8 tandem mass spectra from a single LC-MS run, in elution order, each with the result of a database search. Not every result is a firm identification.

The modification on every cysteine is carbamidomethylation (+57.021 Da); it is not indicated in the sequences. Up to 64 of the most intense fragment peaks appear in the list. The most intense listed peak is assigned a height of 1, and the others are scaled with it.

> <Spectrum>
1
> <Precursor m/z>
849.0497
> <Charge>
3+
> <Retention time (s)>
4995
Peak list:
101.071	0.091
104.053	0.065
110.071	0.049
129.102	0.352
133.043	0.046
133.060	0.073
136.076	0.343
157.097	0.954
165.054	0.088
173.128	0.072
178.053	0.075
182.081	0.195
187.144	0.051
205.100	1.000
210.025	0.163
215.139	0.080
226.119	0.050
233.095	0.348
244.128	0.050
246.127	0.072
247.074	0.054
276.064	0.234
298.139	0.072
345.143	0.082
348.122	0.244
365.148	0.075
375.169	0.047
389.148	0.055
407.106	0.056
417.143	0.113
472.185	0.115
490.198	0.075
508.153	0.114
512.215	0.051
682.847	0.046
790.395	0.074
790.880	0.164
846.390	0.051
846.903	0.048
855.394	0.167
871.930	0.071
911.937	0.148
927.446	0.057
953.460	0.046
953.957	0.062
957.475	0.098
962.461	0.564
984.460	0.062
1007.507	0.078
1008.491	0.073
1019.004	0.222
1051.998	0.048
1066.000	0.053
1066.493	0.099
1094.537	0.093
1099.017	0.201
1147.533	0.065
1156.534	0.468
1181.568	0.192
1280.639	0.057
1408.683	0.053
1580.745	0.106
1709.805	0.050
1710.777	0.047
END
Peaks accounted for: 182.08: y1+ +Y | 345.14: y2+ +Y | 957.48: y9+ | 1094.54: y10+ +H | 1181.57: y11+ +S | 1280.64: y12+ +V | 1408.68: y13+ +Q | 1580.75: y15+ +GD | 790.88: y15++ | 855.39: y16++ +E | 911.94: y17++ +L | 962.46: y18++ +T | 1019.00: y19++ +I | 1099.02: y20++ +C | 1156.53: y21++ +D | 233.10: b2+ +TM | 348.12: b3+ +D | 508.15: b4+ +C | 846.39: y16-H2O++ | 953.46: y18-H2O++ | 953.96: y18-NH3++ | 1147.53: y21-H2O++ | 984.46: b18-NH3++ | 205.10: a2+ | 187.14: IT-CO internal | 215.14: IT internal | 247.07: MD internal | 276.06: DC internal | 375.17: CIT internal | 389.15: DCI internal | 407.11: MDC internal | 490.20: DCIT internal | 101.07: imm(Q) | 104.05: imm(M) | 110.07: imm(H) | 133.04: imm(C(cam)) | 136.08: imm(Y)
Candidate sequences:
* TMDCITLEGDQVSHRGALTGGYY as its M+1 isotope (90%)
Elemental formula: C107H166N30O38S2 | Share of listed intensity explained: 66% | Bond coverage: 14 of 22 | From protein: Structural maintenance of chromosomes protein 3 (SMC3, Q9UQE7)

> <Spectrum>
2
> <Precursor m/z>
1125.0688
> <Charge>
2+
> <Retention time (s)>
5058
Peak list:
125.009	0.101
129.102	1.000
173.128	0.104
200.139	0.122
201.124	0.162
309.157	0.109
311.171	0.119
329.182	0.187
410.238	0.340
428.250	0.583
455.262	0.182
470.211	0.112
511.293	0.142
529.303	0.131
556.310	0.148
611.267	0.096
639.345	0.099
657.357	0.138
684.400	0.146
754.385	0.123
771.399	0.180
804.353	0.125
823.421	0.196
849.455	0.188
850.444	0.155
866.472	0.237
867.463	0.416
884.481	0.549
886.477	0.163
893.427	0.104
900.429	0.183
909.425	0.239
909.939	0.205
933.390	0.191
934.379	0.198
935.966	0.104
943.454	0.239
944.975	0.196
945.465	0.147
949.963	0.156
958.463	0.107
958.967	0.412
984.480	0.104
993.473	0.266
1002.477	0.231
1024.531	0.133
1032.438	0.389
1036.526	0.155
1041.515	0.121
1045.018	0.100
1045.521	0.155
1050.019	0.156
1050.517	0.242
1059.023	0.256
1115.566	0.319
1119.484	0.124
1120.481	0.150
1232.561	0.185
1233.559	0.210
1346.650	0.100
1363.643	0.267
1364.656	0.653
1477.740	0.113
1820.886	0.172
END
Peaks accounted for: 1363.64: y12+ | 329.18: b3+ +EAK | 428.25: b4+ +V | 529.30: b5+ +T | 657.36: b6+ +Q | 771.40: b7+ +N | 884.48: b8+ +L | 958.46: b17++ | 311.17: b3-H2O+ | 410.24: b4-H2O+ | 511.29: b5-H2O+ | 639.35: b6-H2O+ | 866.47: b8-H2O+ | 867.46: b8-NH3+ | 900.43: b16-NH3++ | 949.96: b17-NH3++ | 993.47: b18-NH3++ | 1050.02: b19-NH3++ | 1115.57: p-NH3++ | 958.97: b17++ iso1 | 1050.52: b19-NH3++ iso1 | 1364.66: y12+ iso1
Candidate sequences:
* EAKVTQNLPMKEGCTEVSLL as its M+2 isotope (85%)
* something else (15%)
Elemental formula: C95H163N25O33S2 | Share of listed intensity explained: 44% | Bond coverage: 7 of 19 | From protein: Heterogeneous nuclear ribonucleoprotein U-like protein 2 (HNRNPUL2, Q1KMD3)

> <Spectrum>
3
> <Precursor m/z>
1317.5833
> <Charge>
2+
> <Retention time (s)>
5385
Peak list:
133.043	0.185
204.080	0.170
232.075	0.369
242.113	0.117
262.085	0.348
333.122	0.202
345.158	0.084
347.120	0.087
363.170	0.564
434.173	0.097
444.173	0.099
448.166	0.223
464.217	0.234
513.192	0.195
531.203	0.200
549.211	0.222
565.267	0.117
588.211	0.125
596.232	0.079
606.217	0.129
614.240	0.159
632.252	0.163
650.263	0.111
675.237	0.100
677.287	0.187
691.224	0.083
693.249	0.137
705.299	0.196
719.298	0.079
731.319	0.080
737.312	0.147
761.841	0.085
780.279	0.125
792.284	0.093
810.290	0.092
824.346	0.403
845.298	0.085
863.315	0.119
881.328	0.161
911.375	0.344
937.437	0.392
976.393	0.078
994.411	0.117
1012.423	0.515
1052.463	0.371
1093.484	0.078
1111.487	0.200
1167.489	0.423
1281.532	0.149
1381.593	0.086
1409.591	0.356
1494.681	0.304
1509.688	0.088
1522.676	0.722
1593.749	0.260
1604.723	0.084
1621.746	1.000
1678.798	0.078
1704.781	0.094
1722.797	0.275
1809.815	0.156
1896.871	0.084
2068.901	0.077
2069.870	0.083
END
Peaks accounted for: 363.17: y3+ +CAL | 464.22: y4+ +T | 565.27: y5+ +T | 737.31: y7+ +GD | 911.38: y9+ +SS | 1012.42: y10+ +T | 1111.49: y11+ +V | 677.29: b5+ | 824.35: b6+ +F | 937.44: b7+ +L | 1052.46: b8+ +D | 1167.49: b9+ +D | 1281.53: b10+ +N | 1409.59: b11+ +Q | 705.30: b11++ | 1522.68: b12+ +I | 761.84: b12++ | 1621.75: b13+ +V | 1722.80: b14+ +T | 1809.82: b15+ +S | 2068.90: b18+ +SGD | 345.16: y3-H2O+ | 719.30: y7-H2O+ | 994.41: y10-H2O+ | 1093.48: y11-H2O+ | 1604.72: b13-NH3+ | 1704.78: b14-H2O+ | 1381.59: a11+ | 1494.68: a12+ | 1593.75: a13+ | 204.08: CA-CO internal | 232.08: CA internal | 262.09: TC internal | 333.12: TCA internal | 347.12: SSGD internal | 434.17: TTCA internal | 133.04: imm(C(cam))
Candidate sequences:
* LSCCRFLDDNQIVTSSGDTTCAL as its M+1 isotope (99%)
Elemental formula: C106H173N31O41S3 | Share of listed intensity explained: 74% | Bond coverage: 15 of 22 | From protein: Guanine nucleotide-binding protein G(I)/G(S)/G(T) subunit beta-1 (GNB1, P62873)

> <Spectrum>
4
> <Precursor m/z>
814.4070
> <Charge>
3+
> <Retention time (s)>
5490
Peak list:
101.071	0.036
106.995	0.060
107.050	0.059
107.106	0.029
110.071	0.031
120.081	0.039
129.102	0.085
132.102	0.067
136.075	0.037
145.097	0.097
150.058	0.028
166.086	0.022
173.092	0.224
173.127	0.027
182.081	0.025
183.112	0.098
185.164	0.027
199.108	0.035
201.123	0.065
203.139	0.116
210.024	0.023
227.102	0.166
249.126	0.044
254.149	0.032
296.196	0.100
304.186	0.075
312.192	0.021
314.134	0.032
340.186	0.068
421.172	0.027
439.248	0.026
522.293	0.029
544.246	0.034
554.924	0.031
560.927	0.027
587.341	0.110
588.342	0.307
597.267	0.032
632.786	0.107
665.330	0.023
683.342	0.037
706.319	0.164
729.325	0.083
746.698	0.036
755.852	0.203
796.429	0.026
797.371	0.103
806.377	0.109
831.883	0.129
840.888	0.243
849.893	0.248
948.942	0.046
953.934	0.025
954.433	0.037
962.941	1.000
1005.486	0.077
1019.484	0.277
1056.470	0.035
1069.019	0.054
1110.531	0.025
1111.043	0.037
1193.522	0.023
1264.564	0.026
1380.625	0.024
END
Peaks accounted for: 132.10: y1+ +L | 203.14: y2+ +A | 304.19: y3+ +T | 544.25: b5+ | 729.33: b7+ +AN | 1056.47: b10+ +PET | 1193.52: b11+ +H | 597.27: b11++ | 1264.56: b12+ +A | 632.79: b12++ | 706.32: b13++ +F | 755.85: b14++ +V | 806.38: b15++ +T | 849.89: b16++ +S | 962.94: b18++ +PE | 1019.48: b19++ +I | 1069.02: b20++ +V | 797.37: b15-H2O++ | 840.89: b16-H2O++ | 953.93: b18-H2O++ | 954.43: b18-NH3++ | 1110.53: b21-H2O++ | 145.10: TA-CO internal | 173.09: TA internal | 173.13: VT-CO internal | 183.11: VT-H2O internal | 199.11: PE-CO internal | 201.12: VT internal | 227.10: PE internal | 314.13: SPE internal | 340.19: PEI internal | 110.07: imm(H) | 120.08: imm(F) | 1111.04: b21-H2O++ iso1
Candidate sequences:
* TGRNDANPETHAFVTSPEIVTAL as its M+1 isotope (99%)
Elemental formula: C105H166N30O37 | Share of listed intensity explained: 72% | Bond coverage: 14 of 22 | From protein: Aconitate hydratase, mitochondrial (ACO2, Q99798)

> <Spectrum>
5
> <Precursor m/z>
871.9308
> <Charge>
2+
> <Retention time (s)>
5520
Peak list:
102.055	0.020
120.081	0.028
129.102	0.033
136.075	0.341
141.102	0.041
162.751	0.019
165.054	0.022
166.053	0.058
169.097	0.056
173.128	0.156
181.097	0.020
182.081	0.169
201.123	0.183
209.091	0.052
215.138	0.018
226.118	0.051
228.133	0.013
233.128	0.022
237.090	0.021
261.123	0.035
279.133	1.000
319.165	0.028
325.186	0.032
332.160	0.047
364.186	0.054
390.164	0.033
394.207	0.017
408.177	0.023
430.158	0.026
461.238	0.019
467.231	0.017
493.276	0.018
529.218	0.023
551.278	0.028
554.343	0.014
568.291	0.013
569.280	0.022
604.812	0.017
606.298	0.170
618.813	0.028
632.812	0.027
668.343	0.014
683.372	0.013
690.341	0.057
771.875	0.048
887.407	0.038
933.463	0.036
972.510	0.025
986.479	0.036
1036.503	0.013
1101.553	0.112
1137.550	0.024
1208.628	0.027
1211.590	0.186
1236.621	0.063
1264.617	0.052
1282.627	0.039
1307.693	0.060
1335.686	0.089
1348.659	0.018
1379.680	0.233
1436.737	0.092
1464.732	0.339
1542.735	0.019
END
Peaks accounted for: no ion series assigned
Candidate sequences: no reliable match

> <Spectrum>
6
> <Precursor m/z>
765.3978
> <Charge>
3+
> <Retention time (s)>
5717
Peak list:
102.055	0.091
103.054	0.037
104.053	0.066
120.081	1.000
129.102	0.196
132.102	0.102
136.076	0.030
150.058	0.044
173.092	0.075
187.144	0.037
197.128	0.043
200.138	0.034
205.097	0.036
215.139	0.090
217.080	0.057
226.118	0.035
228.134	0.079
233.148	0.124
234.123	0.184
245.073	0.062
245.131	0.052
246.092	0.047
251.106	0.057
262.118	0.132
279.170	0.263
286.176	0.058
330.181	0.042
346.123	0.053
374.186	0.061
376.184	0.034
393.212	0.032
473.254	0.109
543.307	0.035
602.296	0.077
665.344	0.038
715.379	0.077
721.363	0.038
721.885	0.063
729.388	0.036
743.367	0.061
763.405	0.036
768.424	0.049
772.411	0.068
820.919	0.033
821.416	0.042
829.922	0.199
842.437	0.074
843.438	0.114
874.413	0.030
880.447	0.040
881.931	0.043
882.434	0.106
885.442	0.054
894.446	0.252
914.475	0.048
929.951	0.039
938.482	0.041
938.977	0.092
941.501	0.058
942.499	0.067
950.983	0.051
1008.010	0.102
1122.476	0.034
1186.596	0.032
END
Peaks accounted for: 132.10: y1+ +L | 279.17: y2+ +F | 393.21: y3+ +N | 246.09: b2+ +MN | 374.19: b3+ +K | 473.25: b4+ +V | 602.30: b5+ +E | 715.38: b6+ +L | 843.44: b7+ +Q | 914.48: b8+ +A | 665.34: b12++ | 721.89: b13++ +L | 772.41: b14++ +T | 829.92: b15++ +D | 894.45: b16++ +E | 950.98: b17++ +I | 1008.01: b18++ +N | 376.18: y3-NH3+ | 763.41: b14-H2O++ | 820.92: b15-H2O++ | 821.42: b15-NH3++ | 885.44: b16-H2O++ | 187.14: TL-CO internal | 197.13: TL-H2O internal | 200.14: AK internal | 215.14: TL internal | 217.08: DT internal | 228.13: IN internal | 234.12: NF-CO internal | 262.12: NF internal | 346.12: TDE internal | 102.06: imm(E) | 104.05: imm(M) | 120.08: imm(F)
Candidate sequences:
* MNKVELQAKADTLTDEINFL as its M+1 isotope (99%)
Elemental formula: C100H165N25O34S | Share of listed intensity explained: 69% | Bond coverage: 15 of 19

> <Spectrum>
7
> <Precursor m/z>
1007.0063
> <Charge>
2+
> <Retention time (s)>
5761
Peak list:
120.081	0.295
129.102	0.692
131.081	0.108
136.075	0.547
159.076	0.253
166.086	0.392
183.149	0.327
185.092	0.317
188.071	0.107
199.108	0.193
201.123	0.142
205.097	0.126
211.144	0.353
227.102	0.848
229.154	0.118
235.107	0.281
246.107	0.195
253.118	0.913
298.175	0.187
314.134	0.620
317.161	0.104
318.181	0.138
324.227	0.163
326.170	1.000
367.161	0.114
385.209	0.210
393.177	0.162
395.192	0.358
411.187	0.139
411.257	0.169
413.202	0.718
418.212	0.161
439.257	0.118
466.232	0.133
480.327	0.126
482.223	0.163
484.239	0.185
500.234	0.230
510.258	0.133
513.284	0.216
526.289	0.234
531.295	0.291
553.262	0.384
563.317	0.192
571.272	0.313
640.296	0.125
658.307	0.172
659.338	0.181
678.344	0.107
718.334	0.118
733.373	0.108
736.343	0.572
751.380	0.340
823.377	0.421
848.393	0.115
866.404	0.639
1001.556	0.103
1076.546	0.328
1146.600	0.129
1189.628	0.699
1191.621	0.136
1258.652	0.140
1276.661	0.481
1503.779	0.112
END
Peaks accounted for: 166.09: y1+ +F | 253.12: y2+ +S | 411.19: y4+ +SA | 510.26: y5+ +V | 736.34: y7+ +PE | 823.38: y8+ +S | 1146.60: y11+ +PII | 317.16: b3+ +GMK | 418.21: b4+ +T | 531.30: b5+ +I | 751.38: b7+ +GY | 866.40: b8+ +D | 1076.55: b10+ +PI | 1189.63: b11+ +I | 1276.66: b12+ +S | 235.11: y2-H2O+ | 393.18: y4-H2O+ | 718.33: y7-H2O+ | 513.28: b5-H2O+ | 733.37: b7-H2O+ | 848.39: b8-H2O+ | 1258.65: b12-H2O+ | 131.08: SA-CO internal | 159.08: SA internal | 183.15: PI-CO internal | 185.09: SP internal | 199.11: PE-CO internal | 201.12: IS internal | 211.14: PI internal | 227.10: PE internal | 246.11: SAS internal | 298.18: ISP internal | 314.13: SPE internal | 324.23: PII internal | 326.17: DPI internal | 411.26: PIIS internal | 413.20: SPEV internal | 439.26: DPII internal | 484.24: PEVSA internal | 571.27: PEVSAS internal | 120.08: imm(F) | 136.08: imm(Y)
Candidate sequences:
* GMKTIGYDPIISPEVSASF as its M+1 isotope (99%)
Elemental formula: C91H142N20O29S | Share of listed intensity explained: 77% | Bond coverage: 12 of 18 | From protein: D-3-phosphoglycerate dehydrogenase (PHGDH, O43175)

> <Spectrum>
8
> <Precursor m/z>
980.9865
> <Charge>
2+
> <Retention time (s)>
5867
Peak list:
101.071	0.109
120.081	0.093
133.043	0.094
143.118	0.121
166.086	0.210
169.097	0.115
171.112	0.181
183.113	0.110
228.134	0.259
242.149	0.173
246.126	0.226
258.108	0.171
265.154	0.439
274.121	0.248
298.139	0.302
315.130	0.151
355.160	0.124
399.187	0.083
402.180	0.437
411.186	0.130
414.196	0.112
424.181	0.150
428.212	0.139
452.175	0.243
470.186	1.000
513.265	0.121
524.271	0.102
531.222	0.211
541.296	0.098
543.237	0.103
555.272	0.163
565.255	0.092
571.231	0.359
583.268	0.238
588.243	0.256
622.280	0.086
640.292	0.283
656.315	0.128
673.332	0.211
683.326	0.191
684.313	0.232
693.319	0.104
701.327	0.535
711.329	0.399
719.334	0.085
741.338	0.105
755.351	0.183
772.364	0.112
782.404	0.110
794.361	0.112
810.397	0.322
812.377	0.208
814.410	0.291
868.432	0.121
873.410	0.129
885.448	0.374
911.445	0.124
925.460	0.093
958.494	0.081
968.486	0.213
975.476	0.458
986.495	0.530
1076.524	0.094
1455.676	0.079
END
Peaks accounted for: 166.09: y1+ +F | 265.15: y2+ +V | 975.48: y10+ | 1076.52: y11+ +T | 274.12: b2+ +CL | 402.18: b3+ +Q | 531.22: b4+ +E | 588.24: b5+ +G | 701.33: b6+ +I | 814.41: b7+ +L | 885.45: b8+ +A | 986.50: b9+ +T | 1455.68: b14+ | 968.49: b9-H2O+ | 133.04: a1+ | 246.13: a2+ | 673.33: a6+ | 958.49: a9+ | 143.12: GI-CO internal | 169.10: PA internal | 171.11: GI internal | 228.13: GAV internal | 242.15: LQ internal | 258.11: QE internal | 298.14: PAE internal | 315.13: QEG internal | 355.16: PAEG internal | 399.19: TPAE internal | 428.21: LQEG internal | 470.19: PAEGD internal | 583.27: PAEGDI internal | 101.07: imm(Q) | 120.08: imm(F)
Candidate sequences:
* CLQEGILATPAEGDIGAVF (99%)
Elemental formula: C86H137N21O29S | Share of listed intensity explained: 63% | Bond coverage: 11 of 18 | From protein: Trifunctional enzyme subunit alpha, mitochondrial (HADHA, P40939)

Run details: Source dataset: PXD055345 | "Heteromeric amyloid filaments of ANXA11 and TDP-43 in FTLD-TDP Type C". Taxon: Homo sapiens. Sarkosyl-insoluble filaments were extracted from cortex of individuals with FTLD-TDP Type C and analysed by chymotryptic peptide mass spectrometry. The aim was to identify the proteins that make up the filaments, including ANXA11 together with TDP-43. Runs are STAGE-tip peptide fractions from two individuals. Sample details: material: prefrontal cortex, sarkosyl-insoluble filament extract; clinical group: FTLD-TDP type C; extract: sarkosyl-insoluble, chymotrypsin digest; fraction: 4. Protease for the digest: chymotrypsin. Acquisition details: instrument Q Exactive Plus, fragmentation HCD.